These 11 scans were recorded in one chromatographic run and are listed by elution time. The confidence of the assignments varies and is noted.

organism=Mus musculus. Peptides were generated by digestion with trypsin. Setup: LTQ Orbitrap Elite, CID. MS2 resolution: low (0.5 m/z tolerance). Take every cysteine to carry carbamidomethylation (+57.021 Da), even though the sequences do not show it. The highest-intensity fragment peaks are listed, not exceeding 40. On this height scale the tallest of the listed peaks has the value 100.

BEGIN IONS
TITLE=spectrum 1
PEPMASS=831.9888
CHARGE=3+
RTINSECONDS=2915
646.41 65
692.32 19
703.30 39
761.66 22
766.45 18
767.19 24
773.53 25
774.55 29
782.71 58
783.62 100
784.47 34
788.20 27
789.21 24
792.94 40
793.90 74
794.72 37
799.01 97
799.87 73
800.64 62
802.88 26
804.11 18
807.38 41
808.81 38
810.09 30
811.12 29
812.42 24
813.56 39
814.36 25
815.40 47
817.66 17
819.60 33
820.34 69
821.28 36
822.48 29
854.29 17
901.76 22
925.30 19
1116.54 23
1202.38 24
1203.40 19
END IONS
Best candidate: RAS(ph)VCAEAYNPDEEEDDAESR via the M+1 peak
Certainty: medium
Annotated peaks: {"precursor-H3PO4³⁺": 799.01, "y14²⁺": 820.34, "y11²⁺": 646.41, "y12²⁺": 703.30, "b14-H3PO4²⁺": 788.20, "b10": 1202.38, "b19²⁺": 1116.54, "b15²⁺": 901.76, "y6": 692.32, "b10 M+1": 1203.40, "b8": 925.30, "b7": 854.29}

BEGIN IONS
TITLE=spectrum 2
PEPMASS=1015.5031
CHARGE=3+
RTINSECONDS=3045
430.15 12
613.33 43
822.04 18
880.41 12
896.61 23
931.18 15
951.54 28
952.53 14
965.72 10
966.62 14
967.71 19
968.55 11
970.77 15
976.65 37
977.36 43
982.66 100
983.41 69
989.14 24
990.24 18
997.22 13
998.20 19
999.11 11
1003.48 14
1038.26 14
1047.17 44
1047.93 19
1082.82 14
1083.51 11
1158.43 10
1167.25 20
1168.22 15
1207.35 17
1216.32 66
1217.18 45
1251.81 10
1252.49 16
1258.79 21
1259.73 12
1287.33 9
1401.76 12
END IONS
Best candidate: KAEAAAAPAVAPGPAQPGHVSPTPATTS(ph)PGEK via the M+1 peak
Certainty: very low
Other contenders: KAEAAAAPAVAPGPAQPGHVS(ph)PTPATTSPGEK via the M+1 peak (very low); KAEAAAAPAVAPGPAQPGHVSPT(ph)PATTSPGEK via the M+1 peak (very low)
Too few site-determining ions to place the modification firmly.
Annotated peaks (first sequence): {"precursor-H3PO4³⁺": 982.66, "y25²⁺": 1216.32, "y21²⁺": 1047.17, "b7": 613.33, "b11": 951.54, "b20²⁺": 896.61, "b28-H3PO4²⁺": 1258.79, "y21-H3PO4²⁺ or y20²⁺": 998.20, "y16²⁺": 822.04, "y12": 1252.49, "b21-H2O²⁺": 931.18, "y22²⁺": 1082.82, "b11 M+1": 952.53, "b31³⁺ or y31-H2O³⁺": 966.62, "b16": 1401.76, "y4": 430.15, "b10": 880.41, "y26²⁺": 1251.81, "y27²⁺": 1287.33}

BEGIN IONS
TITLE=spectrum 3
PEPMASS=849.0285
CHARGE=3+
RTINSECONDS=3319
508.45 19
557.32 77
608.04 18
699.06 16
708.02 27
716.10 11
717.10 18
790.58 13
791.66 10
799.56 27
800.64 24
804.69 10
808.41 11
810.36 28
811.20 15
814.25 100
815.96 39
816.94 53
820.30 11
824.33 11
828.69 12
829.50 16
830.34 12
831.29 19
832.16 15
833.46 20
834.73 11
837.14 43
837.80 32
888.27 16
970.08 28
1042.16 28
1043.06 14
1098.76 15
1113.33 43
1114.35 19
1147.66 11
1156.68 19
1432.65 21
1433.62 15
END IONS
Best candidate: SFDLGSPKPGDETTPQGDSADEKS(ph)
Certainty: low
Other contenders: SFDLGSPKPGDETTPQGDS(ph)ADEKS (very low)
Too few site-determining ions to place the modification firmly.
Annotated peaks (first sequence): {"y10²⁺": 557.32, "y10": 1113.33, "precursor-H3PO4³⁺": 815.96, "y18²⁺": 970.08, "y20²⁺": 1042.16, "b14-H2O²⁺": 708.02, "b14": 1432.65, "y10 M+1": 1114.35, "y7": 831.29, "b14²⁺": 717.10, "b16²⁺": 829.50, "y8": 888.27, "b14 M+1": 1433.62, "y21²⁺": 1098.76, "y6": 716.10, "y23³⁺ or b16-H2O²⁺": 820.30}

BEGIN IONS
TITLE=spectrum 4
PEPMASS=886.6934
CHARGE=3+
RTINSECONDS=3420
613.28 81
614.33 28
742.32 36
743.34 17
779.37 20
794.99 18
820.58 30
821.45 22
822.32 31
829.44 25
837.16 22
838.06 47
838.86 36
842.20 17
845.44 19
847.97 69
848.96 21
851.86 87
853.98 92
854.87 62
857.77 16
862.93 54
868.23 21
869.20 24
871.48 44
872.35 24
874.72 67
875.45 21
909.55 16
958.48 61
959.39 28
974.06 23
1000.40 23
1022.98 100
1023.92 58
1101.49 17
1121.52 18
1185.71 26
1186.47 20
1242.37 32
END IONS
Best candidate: YHHVNS(ph)YDEDDTTEEEPVEIR via the M+1 peak
Certainty: low
Other contenders: Y(ph)HHVNSYDEDDTTEEEPVEIR via the M+1 peak (very low); YHHVNSY(ph)DEDDTTEEEPVEIR via the M+1 peak (very low); YHHVNSYDEDDT(ph)TEEEPVEIR via the M+1 peak (very low)
Too few site-determining ions to place the modification firmly.
Annotated peaks (first sequence): {"b16²⁺": 1022.98, "precursor-H3PO4³⁺": 853.98, "y5": 613.28, "b15²⁺": 958.48, "y7": 871.48, "y6": 742.32, "b20²⁺ or b10-H3PO4": 1242.37, "y5 M+1": 614.33, "b19²⁺": 1185.71, "b13²⁺": 829.44, "y7 M+1": 872.35, "b16-H3PO4²⁺": 974.06, "y8": 1000.40, "y6 M+1": 743.34, "y9": 1101.49, "b15-H3PO4²⁺": 909.55}

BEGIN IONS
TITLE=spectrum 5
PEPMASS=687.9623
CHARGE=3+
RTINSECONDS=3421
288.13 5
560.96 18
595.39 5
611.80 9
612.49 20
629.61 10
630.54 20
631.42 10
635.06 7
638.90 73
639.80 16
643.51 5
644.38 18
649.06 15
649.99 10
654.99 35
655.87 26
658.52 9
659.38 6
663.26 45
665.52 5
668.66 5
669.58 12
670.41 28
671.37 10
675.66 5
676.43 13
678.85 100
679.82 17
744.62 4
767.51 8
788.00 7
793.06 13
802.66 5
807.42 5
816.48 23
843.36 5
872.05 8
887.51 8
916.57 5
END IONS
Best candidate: ASAAEGSEAS(ph)PPSLRS(ph)DLR via the M+1 peak
Certainty: low
Other contenders: ASAAEGSEAS(ph)PPS(ph)LRSDLR via the M+1 peak (low)
Too few site-determining ions to place the modification firmly.
Annotated peaks (first sequence): {"precursor-H3PO4³⁺": 654.99, "y14²⁺": 816.48, "y9²⁺": 560.96, "y10²⁺": 644.38, "b13²⁺": 611.80, "b17²⁺": 887.51, "y14-H3PO4²⁺": 767.51, "y15-H2O²⁺": 872.05, "y13²⁺": 788.00, "y16²⁺": 916.57, "y14-H2O²⁺": 807.42, "y10-H3PO4²⁺": 595.39, "y2": 288.13, "b10-H3PO4": 843.36, "y12²⁺": 744.62}

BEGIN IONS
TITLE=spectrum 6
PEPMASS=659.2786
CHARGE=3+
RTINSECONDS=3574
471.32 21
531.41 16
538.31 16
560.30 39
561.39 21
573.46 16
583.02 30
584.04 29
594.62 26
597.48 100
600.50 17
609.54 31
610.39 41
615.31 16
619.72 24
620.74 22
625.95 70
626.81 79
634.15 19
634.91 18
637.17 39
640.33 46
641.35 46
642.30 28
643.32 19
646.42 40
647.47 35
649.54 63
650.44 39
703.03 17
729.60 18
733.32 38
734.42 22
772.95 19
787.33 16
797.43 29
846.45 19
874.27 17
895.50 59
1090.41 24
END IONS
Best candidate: LPMGSQCSVDLESAS(ph)GEK via the M+1 peak
Certainty: low
Other contenders: LPMGSQCSVDLES(ph)ASGEK via the M+1 peak (very low)
Too few site-determining ions to place the modification firmly.
Annotated peaks (first sequence): {"precursor-H3PO4³⁺": 625.95, "y6-H3PO4": 560.30, "b11²⁺": 594.62, "b15-H3PO4²⁺": 772.95, "b14-H2O²⁺": 729.60, "b13²⁺": 703.03, "y7": 787.33, "b10²⁺": 538.31}

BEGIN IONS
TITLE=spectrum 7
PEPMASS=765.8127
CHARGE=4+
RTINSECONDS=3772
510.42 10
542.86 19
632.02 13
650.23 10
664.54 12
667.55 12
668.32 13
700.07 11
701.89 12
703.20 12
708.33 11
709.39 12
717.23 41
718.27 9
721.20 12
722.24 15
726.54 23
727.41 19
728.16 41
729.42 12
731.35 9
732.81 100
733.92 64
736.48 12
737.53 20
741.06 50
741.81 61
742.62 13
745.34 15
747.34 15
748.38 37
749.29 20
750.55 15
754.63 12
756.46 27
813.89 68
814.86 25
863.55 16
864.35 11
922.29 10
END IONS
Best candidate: AGS(ph)PEQEPEEEAVPELDHES(ph)IGGHEAR via the M+1 peak
Certainty: low
Annotated peaks: {"y14²⁺": 813.89, "precursor-H3PO4⁴⁺": 741.06, "b13²⁺": 717.23, "y15²⁺": 863.55, "b6": 650.23}

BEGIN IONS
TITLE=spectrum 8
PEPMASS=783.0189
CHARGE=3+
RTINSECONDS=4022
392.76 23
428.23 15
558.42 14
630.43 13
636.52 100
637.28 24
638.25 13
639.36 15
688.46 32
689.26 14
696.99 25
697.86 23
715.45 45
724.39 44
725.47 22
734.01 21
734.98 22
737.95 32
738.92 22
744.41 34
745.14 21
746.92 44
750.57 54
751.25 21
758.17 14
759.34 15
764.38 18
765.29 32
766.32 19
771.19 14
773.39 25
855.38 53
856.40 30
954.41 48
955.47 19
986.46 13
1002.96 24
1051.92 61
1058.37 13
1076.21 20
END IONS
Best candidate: GDVM(ox)S(ph)TACGTPGYVAPEVLAQK
Certainty: medium
Other contenders: GDVM(ox)ST(ph)ACGTPGYVAPEVLAQK (very low)
Too few site-determining ions to place the modification firmly.
Annotated peaks (first sequence): {"y12²⁺": 636.52, "b21-H3PO4²⁺": 1051.92, "precursor-H3PO4³⁺": 750.57, "y8": 855.38, "y9": 954.41, "y14²⁺": 715.45, "b14²⁺": 746.92, "b14-H2O²⁺": 737.95, "b13-H2O²⁺": 688.46, "y8 M+1": 856.40, "b15-H2O²⁺": 773.39, "y7²⁺": 392.76, "b10": 1076.21, "y9 M+1": 955.47, "y8²⁺": 428.23, "y5": 558.42, "b7": 758.17, "b10-H2O": 1058.37}

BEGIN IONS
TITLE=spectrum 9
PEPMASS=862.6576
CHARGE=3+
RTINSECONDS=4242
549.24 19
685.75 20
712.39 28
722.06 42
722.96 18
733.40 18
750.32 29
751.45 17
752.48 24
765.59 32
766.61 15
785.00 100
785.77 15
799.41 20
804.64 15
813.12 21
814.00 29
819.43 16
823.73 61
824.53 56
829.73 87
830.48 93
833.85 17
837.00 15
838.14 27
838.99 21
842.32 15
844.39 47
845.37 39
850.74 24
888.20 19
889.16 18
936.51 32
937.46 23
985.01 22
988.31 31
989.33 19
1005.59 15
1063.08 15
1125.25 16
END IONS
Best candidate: KDS(ph)EGYSES(ph)PDLEFEYADTDK via the M+1 peak
Certainty: very low
Other contenders: KDSEGYS(ph)ES(ph)PDLEFEYADTDK via the M+1 peak (very low); KDS(ph)EGYS(ph)ESPDLEFEYADTDK via the M+1 peak (very low); KDS(ph)EGY(ph)SESPDLEFEYADTDK via the M+1 peak (very low)
Too few site-determining ions to place the modification firmly.
Annotated peaks (first sequence): {"precursor-H3PO4³⁺": 829.73, "b14-H3PO4²⁺": 823.73, "y12²⁺": 722.06, "y8": 988.31, "b13-H3PO4²⁺": 750.32, "y6": 712.39, "b12-H3PO4²⁺": 685.75, "b13²⁺": 799.41, "y8 M+1": 989.33, "y5": 549.24, "b9-H2O": 1125.25, "b18-H3PO4²⁺": 1063.08, "b17-H3PO4²⁺": 1005.59}

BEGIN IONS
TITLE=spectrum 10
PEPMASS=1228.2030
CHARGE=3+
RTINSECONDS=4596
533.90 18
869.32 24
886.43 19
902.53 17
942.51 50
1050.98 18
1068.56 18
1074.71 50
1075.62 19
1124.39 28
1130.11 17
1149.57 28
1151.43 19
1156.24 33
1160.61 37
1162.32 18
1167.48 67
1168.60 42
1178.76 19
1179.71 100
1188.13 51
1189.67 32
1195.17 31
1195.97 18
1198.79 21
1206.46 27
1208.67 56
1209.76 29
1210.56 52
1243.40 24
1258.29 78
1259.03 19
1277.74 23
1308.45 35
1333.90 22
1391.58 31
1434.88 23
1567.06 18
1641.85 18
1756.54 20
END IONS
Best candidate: GPSPLVTM(ox)TPAVPAVT(ph)PVDEESS(ph)DGEPDQEAVQR via the M+1 peak
Certainty: low
Other contenders: GPSPLVTM(ox)TPAVPAVT(ph)PVDEES(ph)SDGEPDQEAVQR via the M+1 peak (low)
Too few site-determining ions to place the modification firmly.
Annotated peaks (first sequence): {"y22²⁺": 1258.29, "b12": 1167.48, "y8": 942.51, "b12 M+1": 1168.60, "y21-H3PO4²⁺": 1160.61, "y25²⁺": 1391.58, "precursor-H3PO4³⁺": 1195.17, "y19²⁺": 1124.39, "b12-H2O": 1149.57, "y11": 1243.40, "b24²⁺": 1277.74, "b15": 1434.88, "y23-H3PO4²⁺": 1259.03, "b11": 1068.56, "y29-H3PO4²⁺": 1567.06}

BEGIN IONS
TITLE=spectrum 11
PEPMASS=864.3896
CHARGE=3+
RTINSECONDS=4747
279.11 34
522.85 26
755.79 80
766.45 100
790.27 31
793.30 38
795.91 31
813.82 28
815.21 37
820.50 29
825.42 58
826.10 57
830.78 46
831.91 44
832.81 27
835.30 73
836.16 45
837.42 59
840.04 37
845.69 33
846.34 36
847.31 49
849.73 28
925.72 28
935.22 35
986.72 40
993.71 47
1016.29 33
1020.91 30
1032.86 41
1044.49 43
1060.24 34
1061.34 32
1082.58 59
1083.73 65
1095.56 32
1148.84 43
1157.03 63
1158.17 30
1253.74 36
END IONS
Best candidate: GDVMS(ph)TACGTPGYVAPEVLAQKPY
Certainty: very low
Other contenders: GDVMST(ph)ACGTPGYVAPEVLAQKPY (very low)
Too few site-determining ions to place the modification firmly.
Annotated peaks (first sequence): {"y14²⁺": 766.45, "b22²⁺": 1157.03, "b19²⁺": 993.71, "y9": 1044.49, "b10": 1060.24, "y2": 279.11, "y16²⁺": 845.69, "y17²⁺": 925.72, "b16-H2O²⁺": 813.82, "y9²⁺": 522.85}